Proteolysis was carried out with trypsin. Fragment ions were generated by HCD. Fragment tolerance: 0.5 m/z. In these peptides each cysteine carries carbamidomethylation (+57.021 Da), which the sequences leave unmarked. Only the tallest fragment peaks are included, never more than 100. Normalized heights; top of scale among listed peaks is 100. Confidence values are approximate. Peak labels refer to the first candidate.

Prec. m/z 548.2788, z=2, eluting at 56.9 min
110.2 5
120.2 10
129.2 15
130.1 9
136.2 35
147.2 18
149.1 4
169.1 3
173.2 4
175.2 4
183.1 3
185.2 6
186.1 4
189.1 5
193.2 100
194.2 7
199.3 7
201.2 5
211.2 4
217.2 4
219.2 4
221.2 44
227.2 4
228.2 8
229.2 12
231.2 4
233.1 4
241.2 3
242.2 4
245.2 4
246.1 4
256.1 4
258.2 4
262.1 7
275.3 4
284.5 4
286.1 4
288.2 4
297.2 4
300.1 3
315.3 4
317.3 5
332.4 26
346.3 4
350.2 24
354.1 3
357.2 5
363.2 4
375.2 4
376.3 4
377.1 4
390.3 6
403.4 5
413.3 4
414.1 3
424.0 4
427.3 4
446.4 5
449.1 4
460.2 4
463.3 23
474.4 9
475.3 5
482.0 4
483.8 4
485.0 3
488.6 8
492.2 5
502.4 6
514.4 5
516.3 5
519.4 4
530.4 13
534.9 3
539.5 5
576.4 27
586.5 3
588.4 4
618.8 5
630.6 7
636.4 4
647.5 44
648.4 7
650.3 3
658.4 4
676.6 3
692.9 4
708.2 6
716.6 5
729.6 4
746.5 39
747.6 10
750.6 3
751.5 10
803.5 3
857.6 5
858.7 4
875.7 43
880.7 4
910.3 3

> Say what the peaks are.
147.2 = y1, 275.3 = y2, 332.4 = y3, 463.3 = y4, 576.4 = y5, 647.5 = y6, 746.5 = y7, 875.7 = y8, 221.2 = b2, 350.2 = b3, 129.2 = y1-H2O, 258.2 = y2-NH3, 857.6 = y8-H2O, 502.4 = b5-H2O, 803.5 = b8-H2O, 193.2 = a2, 136.2 = imm. Y, 648.4 = y6+i, 747.6 = y7+i

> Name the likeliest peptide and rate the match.
GYEVALMGQK
Estimated probability: 99%

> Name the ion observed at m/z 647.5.
The m/z 647.5 peak is y6, meaning the last 6 residues (ALMGQK), charge 1+.